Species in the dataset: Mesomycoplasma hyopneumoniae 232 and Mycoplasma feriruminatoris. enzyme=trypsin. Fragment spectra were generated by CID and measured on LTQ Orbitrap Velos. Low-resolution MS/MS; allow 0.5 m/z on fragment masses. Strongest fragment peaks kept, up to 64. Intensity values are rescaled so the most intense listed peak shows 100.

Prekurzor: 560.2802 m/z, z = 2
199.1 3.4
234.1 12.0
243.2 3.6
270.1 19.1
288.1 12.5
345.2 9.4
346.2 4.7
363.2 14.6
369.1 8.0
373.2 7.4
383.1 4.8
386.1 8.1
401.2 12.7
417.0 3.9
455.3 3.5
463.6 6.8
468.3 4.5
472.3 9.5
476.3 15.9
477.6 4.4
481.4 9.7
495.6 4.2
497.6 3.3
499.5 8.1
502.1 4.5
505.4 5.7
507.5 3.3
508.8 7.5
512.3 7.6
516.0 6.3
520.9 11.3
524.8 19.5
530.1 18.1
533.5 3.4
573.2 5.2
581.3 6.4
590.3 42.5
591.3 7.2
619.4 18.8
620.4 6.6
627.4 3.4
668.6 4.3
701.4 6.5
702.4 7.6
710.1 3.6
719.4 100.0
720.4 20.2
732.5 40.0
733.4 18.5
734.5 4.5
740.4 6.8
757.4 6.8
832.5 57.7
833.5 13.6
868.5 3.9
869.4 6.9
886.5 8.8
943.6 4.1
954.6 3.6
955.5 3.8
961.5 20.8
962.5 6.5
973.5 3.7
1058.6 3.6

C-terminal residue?
Lysine, K.

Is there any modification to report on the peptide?
Nope.

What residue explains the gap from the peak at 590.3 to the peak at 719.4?
Peak-to-peak difference 129.1; matches glutamate (E), residue mass 129.0.

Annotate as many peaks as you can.
234.1 y2, 270.1 b3-H2O, 288.1 b3, 345.2 y3-H2O, 363.2 y3, 373.2 a4, 401.2 b4, 472.3 y8-H2O 2+, 476.3 y4, 481.4 y8 2+, 512.3 b5-H2O, 524.8 y9 2+, 590.3 y5, 591.3 y5 isotope, 627.4 b6-NH3, 701.4 y6-H2O, 702.4 y6-NH3, 719.4 y6, 720.4 y6 isotope, 740.4 b7-NH3, 757.4 b7, 832.5 y7, 833.5 y7 isotope, 869.4 b8-NH3, 886.5 b8, 955.5 b9-H2O, 961.5 y8, 962.5 y8 isotope, 973.5 b9

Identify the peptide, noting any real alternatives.
1. ASEIENLESK (very strong, 99%)

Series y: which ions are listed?
y2, y3, y4, y5, y6, y7, y8 and y9.

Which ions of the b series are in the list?
b3, b4, b7, b8 and b9.